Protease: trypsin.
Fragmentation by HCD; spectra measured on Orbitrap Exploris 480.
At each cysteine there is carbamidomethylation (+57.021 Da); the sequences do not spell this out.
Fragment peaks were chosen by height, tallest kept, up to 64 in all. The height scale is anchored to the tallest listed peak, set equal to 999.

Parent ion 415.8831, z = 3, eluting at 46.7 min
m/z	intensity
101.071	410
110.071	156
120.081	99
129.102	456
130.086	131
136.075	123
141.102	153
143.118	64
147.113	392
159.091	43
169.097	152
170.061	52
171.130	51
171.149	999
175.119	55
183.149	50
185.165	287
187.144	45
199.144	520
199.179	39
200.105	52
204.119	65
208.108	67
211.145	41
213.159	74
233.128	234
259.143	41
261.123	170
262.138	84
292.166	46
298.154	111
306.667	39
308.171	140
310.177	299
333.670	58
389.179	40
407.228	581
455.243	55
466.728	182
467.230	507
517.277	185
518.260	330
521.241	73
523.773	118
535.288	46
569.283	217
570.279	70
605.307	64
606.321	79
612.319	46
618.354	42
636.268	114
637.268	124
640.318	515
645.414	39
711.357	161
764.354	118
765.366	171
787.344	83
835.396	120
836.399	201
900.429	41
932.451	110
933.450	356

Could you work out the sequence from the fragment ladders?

With m/z 415.8831 and charge 3+, the precursor has a neutral mass of 1244.627 Da.

y ions: C-terminus first, starting mass water plus a proton (19.018):
y1 147.113: +128.095 = K
y2 310.177: +163.064 = Y
y3 407.228: +97.051 = P
y4 535.288: +128.060 = Q
y5 606.321: +71.033 = A
Gap from the last y ion to MH+: 639.31 = unidentified residues

b ions: N-terminus first, starting mass one proton (1.007):
b? 308.171: +307.164 = unidentified residues
b? 455.243: +147.072 = F
b? 569.283: +114.040 = N
b? 640.318: +71.035 = A
b? 711.357: +71.039 = A

What the steps support is <307.164>FNAAQPYK; they leave the rest open.

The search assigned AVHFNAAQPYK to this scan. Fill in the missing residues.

The gap of 307.164 is AVH, calculated 307.164.
Total: 1244.630 Da calculated, 1244.627 Da from the precursor.

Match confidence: 0.99
Peak identities: {"y3": 407.23, "b6": 640.32, "y1-H2O": 129.10, "imm(Q)": 101.07, "y1": 147.11, "y4-NH3": 518.26, "y2": 310.18, "b5": 569.28, "y4-H2O": 517.28, "b7": 711.36, "imm(H)": 110.07, "b3": 308.17, "y1-NH3": 130.09, "imm(Y)": 136.08, "imm(F)": 120.08, "y5": 606.32, "y3(2+)": 204.12, "a2": 143.12, "b4": 455.24, "y4": 535.29, "y2-H2O": 292.17, "int(QPY)": 389.18}
Looks chimeric with: VVIPAKDMQDK (3+, m/z 415.23): b2 199.14, y2 262.14, y4 521.24, y5 636.27, y7 835.40, y8 932.45